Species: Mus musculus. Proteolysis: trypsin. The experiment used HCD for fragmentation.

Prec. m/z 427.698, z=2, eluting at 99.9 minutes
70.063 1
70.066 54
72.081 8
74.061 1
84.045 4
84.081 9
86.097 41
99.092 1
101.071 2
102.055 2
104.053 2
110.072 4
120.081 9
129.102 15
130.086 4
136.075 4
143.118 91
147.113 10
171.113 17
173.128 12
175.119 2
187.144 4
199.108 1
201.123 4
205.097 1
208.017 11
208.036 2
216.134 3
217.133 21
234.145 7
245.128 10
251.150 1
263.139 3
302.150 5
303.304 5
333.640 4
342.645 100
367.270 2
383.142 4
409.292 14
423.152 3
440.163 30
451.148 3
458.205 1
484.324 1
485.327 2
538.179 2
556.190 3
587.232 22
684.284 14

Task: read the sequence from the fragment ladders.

The neutral mass of the precursor (m/z 427.698, 2+) is 853.381 Da.

y-ion ladder, read starting at the C-terminus, from H2O plus a proton (19.018):
y1 147.113: +128.095 = K
y2 234.145: +87.032 = S
y3 383.142: +148.997 = C(+45.99)
y4 440.163: +57.021 = G
y5 587.232: +147.069 = F
y6 684.284: +97.052 = P
Spacing between the final y ion and MH+: 170.10 = a gap, perhaps A + V, or G + L/I

What the steps support is (170.10 Da)PFGC(mmts)SK; they leave the rest open.

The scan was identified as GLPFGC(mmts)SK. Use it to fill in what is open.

GL accounts for the 170.10 gap (calc. 170.106).
The whole peptide comes to 853.383 Da, against 853.381 measured.

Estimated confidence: 0.99
Marked peaks: Imm-P at 70.066, Imm-K-NH3 at 84.081, Imm-L/I at 86.097, Imm-F at 120.081, y1-H2O at 129.102, y1-NH3 at 130.086, a2 at 143.118, y1 at 147.113, b2 at 171.113, internal FG at 205.097, y2-H2O at 216.134, internal PF-CO at 217.133, y2 at 234.145, internal PF at 245.128, internal PFG at 302.150, y6-H2O++ at 333.640, y6++ at 342.645, y3 at 383.142, y4 at 440.163, internal PFGC(mmts) at 451.148, internal PFGC(mmts)S at 538.179, y5 at 587.232, y6 at 684.284